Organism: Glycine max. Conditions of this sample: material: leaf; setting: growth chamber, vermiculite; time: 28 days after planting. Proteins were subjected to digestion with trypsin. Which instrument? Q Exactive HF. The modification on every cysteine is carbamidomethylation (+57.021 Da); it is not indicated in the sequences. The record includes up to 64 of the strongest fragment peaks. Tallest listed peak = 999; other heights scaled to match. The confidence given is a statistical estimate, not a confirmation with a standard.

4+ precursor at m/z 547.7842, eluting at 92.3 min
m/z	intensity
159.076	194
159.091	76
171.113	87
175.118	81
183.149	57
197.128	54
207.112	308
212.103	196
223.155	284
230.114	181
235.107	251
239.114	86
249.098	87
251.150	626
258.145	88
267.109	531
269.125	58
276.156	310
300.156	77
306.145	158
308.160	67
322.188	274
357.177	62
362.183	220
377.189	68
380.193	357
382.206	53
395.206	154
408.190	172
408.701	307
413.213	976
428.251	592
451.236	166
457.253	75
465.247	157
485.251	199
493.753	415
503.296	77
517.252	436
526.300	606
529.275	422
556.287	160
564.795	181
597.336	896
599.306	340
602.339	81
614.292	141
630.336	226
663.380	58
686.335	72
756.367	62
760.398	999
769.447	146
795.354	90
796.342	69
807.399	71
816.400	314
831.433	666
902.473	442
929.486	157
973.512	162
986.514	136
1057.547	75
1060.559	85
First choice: HLEHLGELGAASAAAYALHEK
Conf.: 99%
Other contenders: none
Error: +0.2 ppm; Share of listed intensity explained: 83%; Bond coverage: 17 of 20; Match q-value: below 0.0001; Measured neutral mass: 2187.108 Da; Order not fixed by the main ion series: H1-L2, G6-E7, E20-K21
Peak labels:
  159.08 int AS
  171.11 int LG
  207.11 y3(2+)
  212.10 int AAS-H2O
  223.16 a2
  230.11 int AAS
  235.11 int AY
  239.11 int EH-CO
  249.10 int EH-H2O
  251.15 b2
  258.15 y2-H2O
  267.11 int EH
  276.16 y2
  300.16 int LGE
  306.15 int AAY
  322.19 int ALH
  357.18 int GELG
  362.18 b3-H2O
  380.19 b3
  395.21 y3-H2O
  408.70 b7(2+)
  413.21 y3
  465.25 b8(2+)
  485.25 y19(4+)
  493.75 b9(2+)
  517.25 b4
  526.30 y4
  529.28 b10(2+)
  564.80 b11(2+)
  597.34 y5
  599.31 b12-H2O(2+)
  602.34 a5
  630.34 b5
  760.40 y6
  816.40 b7
  831.43 y7
  902.47 y8
  929.49 b8
  973.51 y9
  986.51 b9
  1057.55 b10